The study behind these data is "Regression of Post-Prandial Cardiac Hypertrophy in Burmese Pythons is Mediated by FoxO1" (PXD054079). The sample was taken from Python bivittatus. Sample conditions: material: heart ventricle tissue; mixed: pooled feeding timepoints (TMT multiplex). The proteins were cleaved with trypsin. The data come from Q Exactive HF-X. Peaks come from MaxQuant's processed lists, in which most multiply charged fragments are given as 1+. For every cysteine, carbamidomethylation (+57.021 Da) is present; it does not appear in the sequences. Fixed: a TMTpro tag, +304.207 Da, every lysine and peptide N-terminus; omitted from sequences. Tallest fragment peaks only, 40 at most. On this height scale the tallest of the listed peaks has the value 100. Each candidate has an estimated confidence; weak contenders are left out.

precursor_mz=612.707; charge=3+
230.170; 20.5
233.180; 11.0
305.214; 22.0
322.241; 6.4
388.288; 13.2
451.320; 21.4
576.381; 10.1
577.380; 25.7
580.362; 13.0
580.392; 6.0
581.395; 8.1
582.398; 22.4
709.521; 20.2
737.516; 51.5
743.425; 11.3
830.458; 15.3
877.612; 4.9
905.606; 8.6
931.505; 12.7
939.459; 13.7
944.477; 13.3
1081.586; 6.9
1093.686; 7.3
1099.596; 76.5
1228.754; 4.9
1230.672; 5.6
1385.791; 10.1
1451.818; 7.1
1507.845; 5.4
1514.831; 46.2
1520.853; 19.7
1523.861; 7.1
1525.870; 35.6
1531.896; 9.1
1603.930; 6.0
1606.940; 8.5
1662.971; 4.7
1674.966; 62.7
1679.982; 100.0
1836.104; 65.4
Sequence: KPATSYEK
Confidence: 99%
Could also be: none
Molecular formula: C65[13C]21H141N13[15N]6O23
Calculated mass: 1835.0974 Da
Share of listed intensity explained: 42%
Bond coverage: 6 of 7
Protein: Large ribosomal subunit protein eL28 (RPL28, A0A9F2N8G1)
Protein's organism: Python bivittatus
Order not shown by the fragments: P2-A3
Assignments:
230.170; 20.5 = ?
233.180; 11.0 = ?
305.214; 22.0 = tag ion
322.241; 6.4 = ?
388.288; 13.2 = ?
451.320; 21.4 = y1
576.381; 10.1 = ?
577.380; 25.7 = ?
580.362; 13.0 = y2
580.392; 6.0 = ?
581.395; 8.1 = ?
582.398; 22.4 = ?
709.521; 20.2 = a1
737.516; 51.5 = b1
743.425; 11.3 = y3
830.458; 15.3 = y4
877.612; 4.9 = a3
905.606; 8.6 = b3
931.505; 12.7 = y5
939.459; 13.7 = ?
944.477; 13.3 = ?
1081.586; 6.9 = y7-H2O
1093.686; 7.3 = b5
1099.596; 76.5 = y7
1228.754; 4.9 = ?
1230.672; 5.6 = ?
1385.791; 10.1 = b7
1451.818; 7.1 = ?
1507.845; 5.4 = ?
1514.831; 46.2 = ?
1520.853; 19.7 = ?
1523.861; 7.1 = ?
1525.870; 35.6 = ?
1531.896; 9.1 = ?
1603.930; 6.0 = ?
1606.940; 8.5 = ?
1662.971; 4.7 = ?
1674.966; 62.7 = ?
1679.982; 100.0 = ?
1836.104; 65.4 = prec